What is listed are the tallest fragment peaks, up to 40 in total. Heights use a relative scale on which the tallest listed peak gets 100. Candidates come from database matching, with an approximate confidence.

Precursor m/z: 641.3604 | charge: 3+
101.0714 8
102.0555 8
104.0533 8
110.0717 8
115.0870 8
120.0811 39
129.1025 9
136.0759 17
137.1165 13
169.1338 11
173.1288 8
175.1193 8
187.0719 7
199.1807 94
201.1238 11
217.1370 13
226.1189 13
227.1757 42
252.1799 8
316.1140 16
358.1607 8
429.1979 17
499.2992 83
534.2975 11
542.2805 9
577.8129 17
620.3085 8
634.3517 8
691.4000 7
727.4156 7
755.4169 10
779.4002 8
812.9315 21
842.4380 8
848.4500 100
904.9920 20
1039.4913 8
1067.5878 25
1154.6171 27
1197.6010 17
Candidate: LLADELISPKDIDPVQR (confidence 99%)
Chemical formula: C85H144N22O28
Theoretical neutral mass: 1921.0520 Da
Precursor error: +3.8 ppm
Cleavages seen: 12 of 16
Organism: Homo sapiens
Order not fixed by the main ion series: P9-K10, I12-D13, P14-Q16
What each peak is:
848.4500	y(15) 2+
199.1807	a(2)
499.2992	y(4)
227.1757	b(2)
1154.6171	y(10)
1067.5878	y(9)
812.9315	y(14) 2+
904.9920	y(16) 2+
429.1979	LADE internal
577.8129	y(10) 2+
316.1140	ADE internal
534.2975	y(9) 2+
201.1238	IS internal
755.4169	y(13) 2+
542.2805	b(5)
175.1193	y(1)
842.4380	y(7)
101.0714	Q immonium
358.1607	DEL internal
102.0555	E immonium
173.1288	IS-CO internal
634.3517	y(11) 2+
187.0719	AD internal
727.4156	y(6)

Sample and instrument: The sample was obtained from Homo sapiens. Sample conditions: extract: whole proteome; method: triplex SILAC (light/medium/heavy), basic reversed-phase fractionation, Q Exactive; silac mix: light DMSO, medium lenalidomide 1 uM, heavy lenalidomide 10 uM; fraction: 07. Proteolysis: trypsin. Fragmentation used: HCD.